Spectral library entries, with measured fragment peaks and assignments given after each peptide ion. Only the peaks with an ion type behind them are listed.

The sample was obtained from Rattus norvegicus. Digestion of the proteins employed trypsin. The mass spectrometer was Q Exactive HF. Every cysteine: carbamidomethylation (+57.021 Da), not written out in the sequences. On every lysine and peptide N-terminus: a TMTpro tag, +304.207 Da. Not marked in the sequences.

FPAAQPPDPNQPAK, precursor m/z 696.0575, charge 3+
305.215; 118 <intact tag>
310.140; 271 <internal PPD>
340.162; 127 <internal PNQ>
368.193; 46 <internal PAAQ>
424.288; 123 <a1>
451.320; 328 <y1>
452.283; 684 <b1>
521.235; 34 <internal PPDPN>
522.357; 199 <y2>
592.379; 50 <a3>
619.410; 999 <y3>
620.373; 159 <b3>
649.294; 56 <internal PPDPNQ>
663.416; 62 <a4>
691.410; 140 <b4>
730.444; 35 <y4-NH3>
791.474; 38 <a5>
819.469; 172 <b5>
Assignment confidence: very strong, 99%